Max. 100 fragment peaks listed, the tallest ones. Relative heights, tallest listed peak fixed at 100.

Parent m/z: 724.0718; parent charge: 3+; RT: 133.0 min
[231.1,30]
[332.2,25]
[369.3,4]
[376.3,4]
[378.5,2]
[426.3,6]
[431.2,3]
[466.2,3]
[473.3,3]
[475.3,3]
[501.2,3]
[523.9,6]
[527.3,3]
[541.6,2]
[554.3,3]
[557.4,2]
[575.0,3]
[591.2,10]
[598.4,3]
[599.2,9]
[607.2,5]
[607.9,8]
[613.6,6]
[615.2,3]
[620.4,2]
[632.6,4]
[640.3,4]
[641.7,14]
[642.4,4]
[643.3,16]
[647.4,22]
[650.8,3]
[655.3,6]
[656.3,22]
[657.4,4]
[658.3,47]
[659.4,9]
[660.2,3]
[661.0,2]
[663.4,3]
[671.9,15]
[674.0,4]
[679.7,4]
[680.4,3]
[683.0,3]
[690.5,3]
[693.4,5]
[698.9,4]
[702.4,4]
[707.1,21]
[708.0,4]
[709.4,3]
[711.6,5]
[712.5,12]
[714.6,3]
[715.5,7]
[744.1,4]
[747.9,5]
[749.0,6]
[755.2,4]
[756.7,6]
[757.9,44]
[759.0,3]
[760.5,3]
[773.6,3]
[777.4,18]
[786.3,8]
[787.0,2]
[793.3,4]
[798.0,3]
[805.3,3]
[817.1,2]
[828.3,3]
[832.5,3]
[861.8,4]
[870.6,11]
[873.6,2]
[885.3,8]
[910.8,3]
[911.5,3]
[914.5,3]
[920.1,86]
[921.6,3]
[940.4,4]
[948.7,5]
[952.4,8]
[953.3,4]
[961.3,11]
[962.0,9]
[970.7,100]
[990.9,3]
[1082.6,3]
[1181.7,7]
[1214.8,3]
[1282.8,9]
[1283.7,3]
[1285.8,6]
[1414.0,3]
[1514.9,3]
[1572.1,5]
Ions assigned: 231.1 y2, 332.2 y3, 431.2 y4, 599.2 y6, 656.3 y7, 828.3 y9, 885.3 y10, 557.4 b3, 658.3 b4, 1285.8 b11, 643.3 b11++, 671.9 b12++, 707.1 b13++, 1514.9 b14, 757.9 b14++, 870.6 b17++, 920.1 b18++, 970.7 b19++, 640.3 b4-H2O, 777.4 b15-H2O++, 961.3 b19-H2O++, 657.4 y7 iso1, 659.4 b4 iso1
Assignment: [TMT6plex]-LLTTPPPPPAAGATGPAVTPD
Match probability: 0.99
Molecular formula: C96[13C]4H161N22[15N]O30
Calculated mass: 2169.1884 Da
Intensity explained: 59%
Bond coverage: 10 of 20
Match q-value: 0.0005
From protein: E3 ubiquitin-protein ligase HERC2 (PAPYR_6903, A0ABQ8UH86)
Position in protein: 957-977
Protein's organism: Paratrimastix pyriformis
Precursor neutral mass: 2169.194 Da
Specificity: one end was not made by the enzyme
Residues whose order the peaks leave open: L1-T3, P5-A11, P16-A17, P20-D21

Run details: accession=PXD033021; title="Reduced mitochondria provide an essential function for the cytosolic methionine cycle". Origin (species): Paratrimastix pyriformis. Experimental condition: material: cells; tmt channels: differential centrifugation subcellular fractions (LOPIT). Digested with trypsin. Note that the data were acquired on Orbitrap Fusion with CID fragmentation. MS2 resolution: low (0.5 m/z tolerance).